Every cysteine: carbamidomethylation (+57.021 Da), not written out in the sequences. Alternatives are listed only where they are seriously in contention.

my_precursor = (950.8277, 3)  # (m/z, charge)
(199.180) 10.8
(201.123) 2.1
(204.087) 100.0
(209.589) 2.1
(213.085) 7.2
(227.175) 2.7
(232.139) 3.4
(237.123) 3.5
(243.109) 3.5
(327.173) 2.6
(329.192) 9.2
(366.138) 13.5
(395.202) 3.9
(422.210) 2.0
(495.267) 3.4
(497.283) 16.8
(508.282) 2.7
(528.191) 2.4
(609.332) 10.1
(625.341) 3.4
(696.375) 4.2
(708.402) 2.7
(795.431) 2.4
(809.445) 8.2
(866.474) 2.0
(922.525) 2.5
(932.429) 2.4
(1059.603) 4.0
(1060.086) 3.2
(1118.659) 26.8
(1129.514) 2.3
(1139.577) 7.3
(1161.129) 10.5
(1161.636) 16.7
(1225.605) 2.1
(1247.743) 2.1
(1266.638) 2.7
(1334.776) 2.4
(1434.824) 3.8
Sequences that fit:
1. LINQN(+730.26)TTSKPVLTVTLYGR at M+2 (confidence 90%)
Chemical formula: C122H206N28O49 | Matched intensity: 73% | Source protein: Pantetheinase (LOC100220807, A0A674GGS0) | Residues: 465-483 | Precursor neutral mass: 2849.461 Da (M+2 peak) | Residues whose order the peaks leave open: N3-T6, T7-K9, P10-V11, G18-R19
Fragment annotation:
y(2) 232.139
y(3) 395.202
y(4) 508.282
y(5) 609.332
y(6) 708.402
y(7) 809.445
y(8) 922.525
y(10) 1118.659
y(13) 1434.824
b(2) 227.175
a(2) 199.180
oxonium HexNAc 204.087
oxonium HexHexNAc 366.138
oxonium Hex2HexNAc 528.191
Y0++ 1059.603
Y1++ 1161.129
int(TV) 201.123
int(NQ) 243.109
Y1++ M+1 1161.636

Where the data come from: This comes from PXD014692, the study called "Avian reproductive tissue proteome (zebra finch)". Sampled organism(s): Taeniopygia guttata. The sample: run type: fraction series; extract: RIPA buffer protein extract, SDS-PAGE in-gel tryptic digest. Digestion protease: trypsin. The instrument was Q Exactive, and the fragmentation method was HCD.